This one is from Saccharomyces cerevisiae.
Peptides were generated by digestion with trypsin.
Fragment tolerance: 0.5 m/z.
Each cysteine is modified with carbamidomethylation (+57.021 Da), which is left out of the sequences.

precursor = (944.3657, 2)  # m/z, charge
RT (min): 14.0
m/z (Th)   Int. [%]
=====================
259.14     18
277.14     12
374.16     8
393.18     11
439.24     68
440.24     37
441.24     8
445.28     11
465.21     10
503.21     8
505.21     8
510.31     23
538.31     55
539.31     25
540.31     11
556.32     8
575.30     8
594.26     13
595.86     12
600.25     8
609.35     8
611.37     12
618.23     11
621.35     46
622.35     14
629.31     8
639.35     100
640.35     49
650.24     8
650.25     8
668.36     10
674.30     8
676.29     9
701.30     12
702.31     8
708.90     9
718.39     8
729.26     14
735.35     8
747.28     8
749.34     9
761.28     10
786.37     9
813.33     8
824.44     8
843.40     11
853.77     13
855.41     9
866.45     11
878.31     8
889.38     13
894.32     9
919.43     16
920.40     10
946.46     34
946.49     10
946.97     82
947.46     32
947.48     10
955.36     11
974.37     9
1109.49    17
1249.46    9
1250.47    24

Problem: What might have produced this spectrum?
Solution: FYQVTPEEDEEEDEE
How sure: very strong, 99%

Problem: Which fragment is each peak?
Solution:
- 259.14: y2-H2O
- 277.14: y2
- 374.16: y3-H2O
- 439.24: b3
- 503.21: y4-H2O
- 510.31: a4
- 538.31: b4
- 539.31: b4 iso1
- 611.37: a5
- 621.35: b5-H2O
- 639.35: b5
- 640.35: b5 iso1
- 650.24: y5
- 718.39: b6-H2O
- 761.28: y6-H2O
- 894.32: y7
- 1109.49: b9
- 1249.46: y10

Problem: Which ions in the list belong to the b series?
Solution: b3, b4, b5 and b9.

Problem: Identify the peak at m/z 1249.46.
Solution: The signal at m/z 1249.46 is annotated y10: the last 10 residues (PEEDEEEDEE), charge 1+.